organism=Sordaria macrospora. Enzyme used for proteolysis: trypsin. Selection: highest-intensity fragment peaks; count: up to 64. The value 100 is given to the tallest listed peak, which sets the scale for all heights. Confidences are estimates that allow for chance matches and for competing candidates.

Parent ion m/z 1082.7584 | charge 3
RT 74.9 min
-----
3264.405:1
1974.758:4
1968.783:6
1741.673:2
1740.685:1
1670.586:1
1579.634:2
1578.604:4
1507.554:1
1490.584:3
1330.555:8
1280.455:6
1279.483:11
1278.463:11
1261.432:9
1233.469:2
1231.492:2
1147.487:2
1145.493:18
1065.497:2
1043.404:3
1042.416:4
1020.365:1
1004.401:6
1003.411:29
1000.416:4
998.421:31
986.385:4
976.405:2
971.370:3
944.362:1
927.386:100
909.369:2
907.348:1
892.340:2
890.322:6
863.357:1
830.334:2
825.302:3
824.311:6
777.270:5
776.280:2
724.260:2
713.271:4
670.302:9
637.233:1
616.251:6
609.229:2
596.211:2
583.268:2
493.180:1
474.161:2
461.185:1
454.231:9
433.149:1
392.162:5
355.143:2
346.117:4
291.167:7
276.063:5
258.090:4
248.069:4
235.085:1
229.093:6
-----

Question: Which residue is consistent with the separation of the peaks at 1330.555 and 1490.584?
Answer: The interval measures 160.029 and matches cysteine (C) with carbamidomethylation, residue mass 160.031.

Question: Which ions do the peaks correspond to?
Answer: {"291.167": "y(3)", "454.231": "y(4)", "583.268": "y(5)", "670.302": "y(6)", "830.334": "y(7)", "927.386": "y(8)", "998.421": "y(9)", "1145.493": "y(10)", "1330.555": "y(12)", "1490.584": "y(13)", "1740.685": "y(15)", "1968.783": "y(17)", "276.063": "b(2)", "777.270": "b(6)", "1278.463": "b(10)", "909.369": "y(8)-H2O", "1261.432": "b(10)-NH3", "248.069": "a(2)", "258.090": "C(cam)P internal", "346.117": "C(cam)GQ internal", "355.143": "C(cam)PP internal", "392.162": "PMY internal", "433.149": "SC(cam)GQ internal", "474.161": "PC(cam)SE internal", "616.251": "PPC(cam)FN internal", "724.260": "PC(cam)SEYS internal", "776.280": "PPC(cam)FNC(cam) internal"}

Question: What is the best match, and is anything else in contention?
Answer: {"DC(cam)PPC(cam)FNC(cam)NLPMYSC(cam)GQFAPC(cam)SEYSGK": "high, 99%"}

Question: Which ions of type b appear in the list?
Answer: b2, b6 and b10.

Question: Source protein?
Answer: Uncharacterized protein (SMACR_05816, A0A8S8ZGC0), residues 47 to 73.

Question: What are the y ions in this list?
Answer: y3, y4, y5, y6, y7, y8, y9, y10, y12, y13, y15 and y17.